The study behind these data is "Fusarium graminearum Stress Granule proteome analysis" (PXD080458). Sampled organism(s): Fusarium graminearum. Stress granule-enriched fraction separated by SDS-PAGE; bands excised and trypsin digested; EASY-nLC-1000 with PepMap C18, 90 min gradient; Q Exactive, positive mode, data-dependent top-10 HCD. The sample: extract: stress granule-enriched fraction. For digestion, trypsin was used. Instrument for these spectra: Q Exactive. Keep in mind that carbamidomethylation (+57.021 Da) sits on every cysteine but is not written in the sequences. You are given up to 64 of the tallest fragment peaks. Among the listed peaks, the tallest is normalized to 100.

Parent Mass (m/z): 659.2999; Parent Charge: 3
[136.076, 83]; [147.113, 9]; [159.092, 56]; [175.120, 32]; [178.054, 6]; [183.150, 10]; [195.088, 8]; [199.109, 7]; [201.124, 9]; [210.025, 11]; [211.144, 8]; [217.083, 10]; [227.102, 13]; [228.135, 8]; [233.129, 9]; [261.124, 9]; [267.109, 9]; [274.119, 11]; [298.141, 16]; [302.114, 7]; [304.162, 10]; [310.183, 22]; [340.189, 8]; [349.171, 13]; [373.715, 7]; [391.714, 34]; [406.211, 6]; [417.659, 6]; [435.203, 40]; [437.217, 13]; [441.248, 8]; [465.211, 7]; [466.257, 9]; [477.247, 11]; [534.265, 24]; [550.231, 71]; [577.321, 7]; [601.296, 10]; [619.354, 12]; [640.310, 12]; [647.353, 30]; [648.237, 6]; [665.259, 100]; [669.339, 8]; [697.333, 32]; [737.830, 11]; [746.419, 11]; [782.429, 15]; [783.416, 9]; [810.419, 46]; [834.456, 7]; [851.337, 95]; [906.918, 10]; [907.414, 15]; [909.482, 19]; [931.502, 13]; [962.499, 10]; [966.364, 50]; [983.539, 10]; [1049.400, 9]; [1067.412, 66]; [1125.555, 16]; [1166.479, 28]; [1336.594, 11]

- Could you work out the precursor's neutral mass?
  Mass (neutral) 1974.878 Da, computed as (m/z − 1.00728) × 3.

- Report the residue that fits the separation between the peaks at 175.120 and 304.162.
  The match is glutamate (E): gap 129.042, residue mass 129.043.

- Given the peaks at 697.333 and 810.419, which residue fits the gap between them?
  The observed gap, 113.086, agrees with the residue mass of leucine or isoleucine (L/I), 113.084.

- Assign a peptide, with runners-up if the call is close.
  1. YPLEHGIVTDWDDMER: 99%

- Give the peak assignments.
  y1 +R at 175.120, y2 +E at 304.162, y3 +M at 435.203, y4 +D at 550.231, y5 +D at 665.259, y6 +W at 851.337, y7 +D at 966.364, y8 +T at 1067.412, y9 +V at 1166.479, y11 +GI at 1336.594, y15++ at 906.918, b2 +YP at 261.124, b5 +LEH at 640.310, b6 +G at 697.333, b6++ at 349.171, b7 +I at 810.419, b8 +V at 909.482, b10 +TD at 1125.555, y5-NH3 at 648.237, y6-NH3++ at 417.659, y8-H2O at 1049.400, a2 at 233.129, a6 at 669.339, internal PL-CO at 183.150, internal HG at 195.088, internal VT at 201.124, internal PL at 211.144, internal TD at 217.083, internal EH at 267.109, internal DW-CO at 274.119, internal DW at 302.114, internal PLE at 340.189, internal LEHG at 437.217, internal PLEH at 477.247, internal PLEHG at 534.265, internal PLEHGI at 647.353, imm(Y) at 136.076, imm(W) at 159.092, y15++ M+1 at 907.414

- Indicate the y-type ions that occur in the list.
  y1, y2, y3, y4, y5, y6, y7, y8, y9, y11 and y15.

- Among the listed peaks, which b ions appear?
  b2, b5, b6, b7, b8 and b10.